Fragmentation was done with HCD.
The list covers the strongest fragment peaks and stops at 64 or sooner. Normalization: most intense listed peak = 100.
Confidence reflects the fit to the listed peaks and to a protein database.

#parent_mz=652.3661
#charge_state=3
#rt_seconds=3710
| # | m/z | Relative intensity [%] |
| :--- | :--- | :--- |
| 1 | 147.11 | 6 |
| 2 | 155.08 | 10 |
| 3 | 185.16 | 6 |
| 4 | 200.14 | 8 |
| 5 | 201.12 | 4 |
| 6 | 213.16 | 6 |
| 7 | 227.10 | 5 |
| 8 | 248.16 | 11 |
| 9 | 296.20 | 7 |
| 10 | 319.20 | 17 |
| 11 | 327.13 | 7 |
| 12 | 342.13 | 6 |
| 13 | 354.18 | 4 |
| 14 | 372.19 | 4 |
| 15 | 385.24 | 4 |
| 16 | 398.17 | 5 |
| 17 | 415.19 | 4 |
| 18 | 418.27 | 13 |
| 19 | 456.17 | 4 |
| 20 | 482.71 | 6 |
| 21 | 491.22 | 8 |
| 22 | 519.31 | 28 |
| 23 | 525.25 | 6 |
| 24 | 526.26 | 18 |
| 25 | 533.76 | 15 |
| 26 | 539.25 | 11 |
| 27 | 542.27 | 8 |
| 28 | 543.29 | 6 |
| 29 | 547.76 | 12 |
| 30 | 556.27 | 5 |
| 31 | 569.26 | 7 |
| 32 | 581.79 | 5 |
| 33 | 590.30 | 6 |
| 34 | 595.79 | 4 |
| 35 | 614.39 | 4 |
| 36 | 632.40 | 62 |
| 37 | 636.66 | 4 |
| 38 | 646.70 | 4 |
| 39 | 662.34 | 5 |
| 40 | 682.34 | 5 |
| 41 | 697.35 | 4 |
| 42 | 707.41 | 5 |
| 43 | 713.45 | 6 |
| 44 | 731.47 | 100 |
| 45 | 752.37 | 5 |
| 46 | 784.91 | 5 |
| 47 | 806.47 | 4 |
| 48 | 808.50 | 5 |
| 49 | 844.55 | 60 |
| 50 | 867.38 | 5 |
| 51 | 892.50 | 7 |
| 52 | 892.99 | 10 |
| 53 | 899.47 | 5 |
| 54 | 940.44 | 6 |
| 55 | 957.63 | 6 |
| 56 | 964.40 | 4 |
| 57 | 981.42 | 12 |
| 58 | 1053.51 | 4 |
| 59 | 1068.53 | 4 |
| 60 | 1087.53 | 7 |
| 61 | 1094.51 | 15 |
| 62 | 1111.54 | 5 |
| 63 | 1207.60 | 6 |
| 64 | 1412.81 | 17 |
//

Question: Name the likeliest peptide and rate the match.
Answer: (carb)-KGDAKPEDNLLVLTVATK
Certainty: 99%

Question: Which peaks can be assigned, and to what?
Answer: 731.47 -> y7; 632.40 -> y6; 844.55 -> y8; 519.31 -> y5; 526.26 -> b5-NH3; 1412.81 -> y13; 319.20 -> y3; 1094.51 -> b10-NH3; 418.27 -> y4; 981.42 -> b9-NH3; 547.76 -> b10-NH3++; 248.16 -> y2; 491.22 -> b9-NH3++; 200.14 -> AK internal; 569.26 -> PEDNL internal; 327.13 -> b3-NH3; 892.50 -> y17++; 342.13 -> PED internal; 543.29 -> b5; 957.63 -> y9; 213.16 -> LV internal; 185.16 -> LV-CO internal; 147.11 -> y1; 1207.60 -> b11-NH3; 713.45 -> y7-H2O; 227.10 -> PE internal; 867.38 -> b8-NH3; 662.34 -> b12++; 398.17 -> b4-NH3; 1111.54 -> b10; 682.34 -> PEDNLL internal; 556.27 -> b10++; 806.47 -> y15++; 415.19 -> b4; 456.17 -> PEDN internal; 201.12 -> y4-NH3++; 372.19 -> GDAK internal; 385.24 -> LTVA internal; 646.70 -> p-NH3+++; 614.39 -> y6-H2O

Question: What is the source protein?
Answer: Procollagen-lysine,2-oxoglutarate 5-dioxygenase 1 (PLOD1, Q02809), residues 19 to 36.